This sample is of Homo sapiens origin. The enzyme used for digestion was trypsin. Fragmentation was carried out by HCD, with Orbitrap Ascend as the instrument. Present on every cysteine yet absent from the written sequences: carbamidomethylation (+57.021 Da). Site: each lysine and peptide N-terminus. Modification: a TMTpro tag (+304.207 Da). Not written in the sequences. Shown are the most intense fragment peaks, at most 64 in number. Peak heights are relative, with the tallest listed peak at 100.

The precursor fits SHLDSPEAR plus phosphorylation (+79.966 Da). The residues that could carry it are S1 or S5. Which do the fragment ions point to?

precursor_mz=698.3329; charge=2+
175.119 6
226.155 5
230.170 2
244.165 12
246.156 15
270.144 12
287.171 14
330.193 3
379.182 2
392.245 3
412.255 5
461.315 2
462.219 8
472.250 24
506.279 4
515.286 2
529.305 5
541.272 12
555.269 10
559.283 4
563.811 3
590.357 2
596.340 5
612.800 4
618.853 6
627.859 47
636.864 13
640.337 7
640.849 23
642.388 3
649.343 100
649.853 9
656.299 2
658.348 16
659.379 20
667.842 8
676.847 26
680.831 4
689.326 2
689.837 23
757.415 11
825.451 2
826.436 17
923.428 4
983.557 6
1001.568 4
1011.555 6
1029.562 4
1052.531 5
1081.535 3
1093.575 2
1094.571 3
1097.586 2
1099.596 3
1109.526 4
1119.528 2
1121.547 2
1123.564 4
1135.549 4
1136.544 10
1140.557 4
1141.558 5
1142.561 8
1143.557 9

The signal assigned to b2 at 529.305, b3 at 642.388 and b4 at 757.415 is compatible with S5 and not with S1. site: S5 | peptide: SHLDS(+79.97)PEAR.

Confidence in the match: 99%
Fragment matches:
mz,ion
175.119,y1
246.156,y2
392.245,b1
472.250,y4
529.305,b2
541.272,y5-H3PO4
642.388,b3
649.343,precursor-H3PO4^2
656.299,y6-H3PO4
689.326,precursor-H2O^2
757.415,b4
826.436,b5-H3PO4
1052.531,b7-H3PO4
1123.564,b8-H3PO4